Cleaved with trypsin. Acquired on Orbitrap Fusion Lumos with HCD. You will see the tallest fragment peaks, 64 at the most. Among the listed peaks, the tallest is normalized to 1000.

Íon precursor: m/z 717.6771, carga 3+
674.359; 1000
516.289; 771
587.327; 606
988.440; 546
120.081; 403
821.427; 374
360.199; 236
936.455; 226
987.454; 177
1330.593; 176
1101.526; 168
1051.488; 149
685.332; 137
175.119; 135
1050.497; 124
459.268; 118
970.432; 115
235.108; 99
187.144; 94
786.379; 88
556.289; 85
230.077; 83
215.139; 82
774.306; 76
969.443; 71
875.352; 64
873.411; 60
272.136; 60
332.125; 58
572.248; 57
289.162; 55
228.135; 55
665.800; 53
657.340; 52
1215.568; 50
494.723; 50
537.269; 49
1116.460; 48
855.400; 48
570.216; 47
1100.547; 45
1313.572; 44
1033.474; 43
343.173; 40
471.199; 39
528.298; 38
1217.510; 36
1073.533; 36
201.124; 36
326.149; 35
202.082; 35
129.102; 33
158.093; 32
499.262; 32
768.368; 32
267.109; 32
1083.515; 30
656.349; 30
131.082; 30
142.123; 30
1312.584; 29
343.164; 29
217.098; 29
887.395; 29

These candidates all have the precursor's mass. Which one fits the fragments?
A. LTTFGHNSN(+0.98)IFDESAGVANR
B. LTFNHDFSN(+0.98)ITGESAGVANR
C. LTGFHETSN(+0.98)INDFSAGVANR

Candidate C: LTGFHETSN(+0.98)INDFSAGVANR. How many b and y ions match? 9 for A, 8 for B and 22 for C.

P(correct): 0.90
Close rivals: LTGFHETSNIN(+0.98)DFSAGVANR (0.05)
Fragment ions for the first candidate: F immonium = 120.081, y1-NH3 = 158.093, y1 = 175.119, a2 = 187.144, ND-CO internal = 202.082, b2 = 215.139, FS-H2O internal = 217.098, IN internal = 228.135, ND internal = 230.077, FS internal = 235.108, HE internal = 267.109, y2-NH3 = 272.136, y2 = 289.162, N(+0.98)IN internal = 343.164, b6^2 = 343.173, y3 = 360.199, y4 = 459.268, GFHE internal = 471.199, b9^2 = 494.723, y5-NH3 = 499.262, y5 = 516.289, b5 = 556.289, y6 = 587.327, y7-H2O = 656.349, a6 = 657.340, b12^2 = 665.800, y7 = 674.359, b6 = 685.332, b7-H2O = 768.368, b7 = 786.379, y8 = 821.427, b8-H2O = 855.400, b8 = 873.411, y9 = 936.455, b9-H2O = 970.432, b9 = 988.440, y10-NH3 = 1033.474, y10 = 1050.497, a10 = 1073.533, b10-H2O = 1083.515, b10 = 1101.526, b11 = 1215.568, b12-H2O = 1312.584, b12-NH3 = 1313.572, b12 = 1330.593